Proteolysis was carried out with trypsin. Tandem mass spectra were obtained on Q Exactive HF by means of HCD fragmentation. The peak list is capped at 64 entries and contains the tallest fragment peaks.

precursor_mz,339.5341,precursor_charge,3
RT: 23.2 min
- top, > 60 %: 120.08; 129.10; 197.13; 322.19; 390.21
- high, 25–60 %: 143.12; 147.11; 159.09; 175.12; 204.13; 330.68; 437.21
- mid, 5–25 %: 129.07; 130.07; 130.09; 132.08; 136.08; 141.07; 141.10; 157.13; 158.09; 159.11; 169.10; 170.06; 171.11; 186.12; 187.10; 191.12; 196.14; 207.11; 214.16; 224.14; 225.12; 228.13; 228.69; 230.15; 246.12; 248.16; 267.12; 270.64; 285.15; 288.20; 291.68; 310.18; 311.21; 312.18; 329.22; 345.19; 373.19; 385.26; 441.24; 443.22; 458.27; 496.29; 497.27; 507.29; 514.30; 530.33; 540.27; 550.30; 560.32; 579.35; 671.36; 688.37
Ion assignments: y1-18 = 129.10, y1-17 = 130.09, y1 = 147.11, immonium W = 159.09, y2-18 = 186.12, y3-17^2+ = 187.10, y2 = 204.13, b2 = 230.15, internal-VQG = 285.15, b3-18 = 311.21, b3 = 329.22, y3-17 = 373.19, y3 = 390.21, y8^2+ = 458.27, b5-18 = 496.29, b5-17 = 497.27, b5 = 514.30, y5 = 560.32, y6-17 = 671.36, y6 = 688.37
Best match: TKVQGIWGK (99%)
Modified residues: none
Chemical formula: C47H77N13O12
Monoisotopic mass: 1015.5815 Da
Precursor mass error: -1.0 ppm
Matched intensity: 41%
Cleavages seen: 8 of 8
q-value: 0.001